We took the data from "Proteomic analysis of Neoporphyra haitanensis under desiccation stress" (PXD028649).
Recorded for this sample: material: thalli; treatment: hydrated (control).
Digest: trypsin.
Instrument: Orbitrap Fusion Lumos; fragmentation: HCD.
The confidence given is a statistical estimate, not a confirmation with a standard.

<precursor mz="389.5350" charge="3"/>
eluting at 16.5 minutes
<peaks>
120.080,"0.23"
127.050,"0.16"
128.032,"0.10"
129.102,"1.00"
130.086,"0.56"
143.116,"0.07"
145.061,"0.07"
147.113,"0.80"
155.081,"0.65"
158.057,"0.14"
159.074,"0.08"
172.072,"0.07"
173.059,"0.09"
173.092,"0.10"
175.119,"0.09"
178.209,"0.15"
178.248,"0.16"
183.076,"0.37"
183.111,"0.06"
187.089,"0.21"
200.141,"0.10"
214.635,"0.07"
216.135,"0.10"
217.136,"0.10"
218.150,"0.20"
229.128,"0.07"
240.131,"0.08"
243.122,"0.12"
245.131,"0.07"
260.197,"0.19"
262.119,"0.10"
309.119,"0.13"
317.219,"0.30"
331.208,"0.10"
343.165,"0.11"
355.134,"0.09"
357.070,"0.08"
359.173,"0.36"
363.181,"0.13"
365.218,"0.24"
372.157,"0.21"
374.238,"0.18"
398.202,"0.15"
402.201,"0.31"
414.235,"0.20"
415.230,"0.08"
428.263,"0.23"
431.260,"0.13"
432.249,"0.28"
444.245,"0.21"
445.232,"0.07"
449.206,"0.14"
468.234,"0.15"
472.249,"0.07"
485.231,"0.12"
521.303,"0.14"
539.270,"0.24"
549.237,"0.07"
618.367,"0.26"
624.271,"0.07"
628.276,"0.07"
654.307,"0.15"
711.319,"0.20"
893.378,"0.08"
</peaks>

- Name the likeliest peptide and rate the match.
  * SKGEM[Oxidation]PFNLK (99%)

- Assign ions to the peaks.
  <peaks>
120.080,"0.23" imm F
127.050,"0.16" ?
128.032,"0.10" ?
129.102,"1.00" y1-H2O
130.086,"0.56" y1-NH3
143.116,"0.07" ?
145.061,"0.07" ?
147.113,"0.80" y1
155.081,"0.65" ?
158.057,"0.14" ?
159.074,"0.08" ?
172.072,"0.07" ?
173.059,"0.09" ?
173.092,"0.10" ?
175.119,"0.09" ?
178.209,"0.15" ?
178.248,"0.16" ?
183.076,"0.37" ?
183.111,"0.06" ?
187.089,"0.21" ?
200.141,"0.10" ?
214.635,"0.07" ?
216.135,"0.10" b2
217.136,"0.10" ?
218.150,"0.20" ?
229.128,"0.07" ?
240.131,"0.08" ?
243.122,"0.12" ?
245.131,"0.07" ?
260.197,"0.19" y2
262.119,"0.10" ?
309.119,"0.13" ?
317.219,"0.30" ?
331.208,"0.10" ?
343.165,"0.11" ?
355.134,"0.09" ?
357.070,"0.08" ?
359.173,"0.36" int PFN
363.181,"0.13" ?
365.218,"0.24" ?
372.157,"0.21" ?
374.238,"0.18" y3
398.202,"0.15" ?
402.201,"0.31" b4
414.235,"0.20" ?
415.230,"0.08" ?
428.263,"0.23" ?
431.260,"0.13" ?
432.249,"0.28" ?
444.245,"0.21" ?
445.232,"0.07" ?
449.206,"0.14" ?
468.234,"0.15" ?
472.249,"0.07" ?
485.231,"0.12" ?
521.303,"0.14" y4
539.270,"0.24" ?
549.237,"0.07" b5
618.367,"0.26" y5
624.271,"0.07" ?
628.276,"0.07" b6-H2O
654.307,"0.15" ?
711.319,"0.20" ?
893.378,"0.08" ?
</peaks>

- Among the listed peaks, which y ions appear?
  y1, y2, y3, y4 and y5.

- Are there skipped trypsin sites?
  1: after K2.

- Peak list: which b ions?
  b2, b4 and b5.